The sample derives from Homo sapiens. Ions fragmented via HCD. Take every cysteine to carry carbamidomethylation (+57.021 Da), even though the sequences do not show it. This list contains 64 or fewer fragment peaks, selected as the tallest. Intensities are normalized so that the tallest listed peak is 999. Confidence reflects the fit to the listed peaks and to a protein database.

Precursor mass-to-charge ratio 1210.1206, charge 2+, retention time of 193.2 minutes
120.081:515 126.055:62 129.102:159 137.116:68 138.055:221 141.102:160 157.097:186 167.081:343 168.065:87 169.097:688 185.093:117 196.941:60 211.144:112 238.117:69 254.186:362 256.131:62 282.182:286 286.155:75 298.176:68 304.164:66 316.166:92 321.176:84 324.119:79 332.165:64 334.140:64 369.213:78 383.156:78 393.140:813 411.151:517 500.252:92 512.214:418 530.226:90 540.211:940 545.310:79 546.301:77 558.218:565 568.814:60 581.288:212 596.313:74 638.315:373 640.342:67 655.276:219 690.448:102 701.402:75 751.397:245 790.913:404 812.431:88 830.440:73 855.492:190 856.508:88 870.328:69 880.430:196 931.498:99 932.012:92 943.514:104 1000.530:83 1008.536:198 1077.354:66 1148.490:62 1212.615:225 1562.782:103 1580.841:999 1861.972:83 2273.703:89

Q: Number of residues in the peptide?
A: The peptide is 23 residues long.

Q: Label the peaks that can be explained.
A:
321.176	y3 +SSK
581.288	y5 +PY
638.315	y6 +G
751.397	y7 +L
880.430	y8 +E
1008.536	y9 +K
1212.615	y11 +GF
1580.841	y15
790.913	y15²⁺
1861.972	y18 +PAI
931.498	y18²⁺
324.119	b3 +[Gln->pyro-Glu]-QDP
411.151	b4 +S
558.218	b5 +F
655.276	b6 +P
129.102	y1-H2O
393.140	b4-H2O
540.211	b5-H2O
383.156	a4
530.226	a5
141.102	internal-PA-CO
157.097	internal-PS-CO
167.081	internal-PS-H2O
169.097	internal-PA
185.093	internal-PS
211.144	internal-IP
238.117	internal-PSA-H2O
256.131	internal-PSA
282.182	internal-PAI
298.176	internal-IPS
316.166	internal-FPA
369.213	internal-AIPS
500.252	internal-PSFPA
120.081	immonium F

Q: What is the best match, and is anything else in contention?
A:
1. [Gln->pyro-Glu]-QDPSFPAIPSALGFKELGPYSSK (99%)

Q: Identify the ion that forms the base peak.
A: m/z 1580.841 is labelled y15, which refers to the last 15 residues (PSALGFKELGPYSSK), charge 1+.